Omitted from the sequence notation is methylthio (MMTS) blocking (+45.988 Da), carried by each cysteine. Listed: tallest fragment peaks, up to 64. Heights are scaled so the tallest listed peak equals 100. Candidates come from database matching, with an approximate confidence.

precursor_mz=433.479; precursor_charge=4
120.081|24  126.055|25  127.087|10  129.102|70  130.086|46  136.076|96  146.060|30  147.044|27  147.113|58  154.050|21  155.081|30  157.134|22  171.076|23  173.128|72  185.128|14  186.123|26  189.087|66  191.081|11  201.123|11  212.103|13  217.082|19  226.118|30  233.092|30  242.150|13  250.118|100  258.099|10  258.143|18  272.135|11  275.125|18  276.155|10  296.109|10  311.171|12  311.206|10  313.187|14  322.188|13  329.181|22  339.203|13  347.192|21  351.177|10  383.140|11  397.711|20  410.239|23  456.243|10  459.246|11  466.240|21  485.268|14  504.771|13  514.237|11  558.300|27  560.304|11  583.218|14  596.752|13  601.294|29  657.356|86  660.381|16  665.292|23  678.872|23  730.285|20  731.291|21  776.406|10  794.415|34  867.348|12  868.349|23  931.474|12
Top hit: NYPGAIAIHHPNVAEK
Match confidence: very high
Modifications: none
Share of listed intensity explained: 59%
Bond coverage: 10 of 15
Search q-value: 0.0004
Protein: Protease 1 (P15636)
Protein positions: 345-360
Organism: Achromobacter lyticus
Assignments:
147.113 → y1
276.155 → y2
347.192 → y3
560.304 → y5
657.356 → y6
329.181 → y6 2+
794.415 → y7
397.711 → y7 2+
931.474 → y8
466.240 → y8 2+
558.300 → y10 2+
678.872 → y13 2+
485.268 → y14 3+
129.102 → y1-H2O
130.086 → y1-NH3
258.143 → y2-H2O
776.406 → y7-H2O
250.118 → a2
127.087 → int PG-CO
155.081 → int PG
157.134 → int AI-CO
185.128 → int AI
212.103 → int PN
226.118 → int PGA
242.150 → int GAI
275.125 → int HH
311.171 → int PNV
313.187 → int GAIA
322.188 → int AIH
339.203 → int PGAI
410.239 → int PGAIA
459.246 → int AIHH
136.076 → imm(Y)

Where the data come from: The origin of the sample is Marchantia polymorpha. Digest: trypsin. Note that the data were acquired on Orbitrap Exploris 480 with HCD fragmentation.